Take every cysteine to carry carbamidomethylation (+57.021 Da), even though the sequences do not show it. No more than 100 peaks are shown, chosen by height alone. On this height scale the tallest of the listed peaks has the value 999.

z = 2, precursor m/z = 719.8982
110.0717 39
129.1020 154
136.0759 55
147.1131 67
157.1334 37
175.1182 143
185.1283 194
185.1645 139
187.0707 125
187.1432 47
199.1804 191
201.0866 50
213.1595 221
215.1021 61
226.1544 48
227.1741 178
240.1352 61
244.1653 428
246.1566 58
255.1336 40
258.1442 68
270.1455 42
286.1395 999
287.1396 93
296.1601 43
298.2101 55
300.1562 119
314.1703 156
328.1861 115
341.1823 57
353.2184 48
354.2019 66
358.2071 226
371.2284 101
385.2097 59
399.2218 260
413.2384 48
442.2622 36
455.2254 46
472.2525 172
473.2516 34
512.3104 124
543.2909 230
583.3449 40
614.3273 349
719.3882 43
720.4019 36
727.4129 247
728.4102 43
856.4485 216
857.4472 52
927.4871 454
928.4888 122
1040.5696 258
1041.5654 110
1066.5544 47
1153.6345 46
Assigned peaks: 129.1020 = y1-H2O; 147.1131 = y1; 157.1334 = internal LA-CO; 185.1283 = internal LA; 185.1645 = internal VL-CO; 187.0707 = b2; 199.1804 = internal LL-CO; 201.0866 = internal AE; 213.1595 = internal VL; 215.1021 = internal DV; 226.1544 = y2-H2O; 227.1741 = internal LL; 244.1653 = y2; 258.1442 = a3; 286.1395 = b3; 287.1396 = b3 iso1; 296.1601 = internal LAE-H2O; 298.2101 = internal LLA; 314.1703 = internal LAE; 328.1861 = internal DVL; 341.1823 = y3-NH3; 358.2071 = y3; 371.2284 = a4; 385.2097 = internal AEIA; 399.2218 = b4; 455.2254 = y4-NH3; 472.2525 = y4; 473.2516 = y4 iso1; 512.3104 = b5; 543.2909 = y5; 583.3449 = b6; 614.3273 = y6; 727.4129 = y7; 728.4102 = y7 iso1; 856.4485 = y8; 857.4472 = y8 iso1; 927.4871 = y9; 928.4888 = y9 iso1; 1040.5696 = y10; 1041.5654 = y10 iso1; 1153.6345 = y11
Plausible peptides:
#1 ADVLLAEIAANNPK - 0.99
Modified residues: none
Molecular formula: C63H107N17O21
Monoisotopic mass: 1437.7827 Da
Precursor mass error: -0.6 ppm
Measured neutral mass: 1437.782 Da

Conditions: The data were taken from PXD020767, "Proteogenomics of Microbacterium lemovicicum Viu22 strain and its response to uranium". In terms of species, the sample is from Microbacterium sp. LEw-1055. Conditions of this sample: strain: Viu22. The proteins underwent trypsin digestion. Source instrument: Q Exactive HF.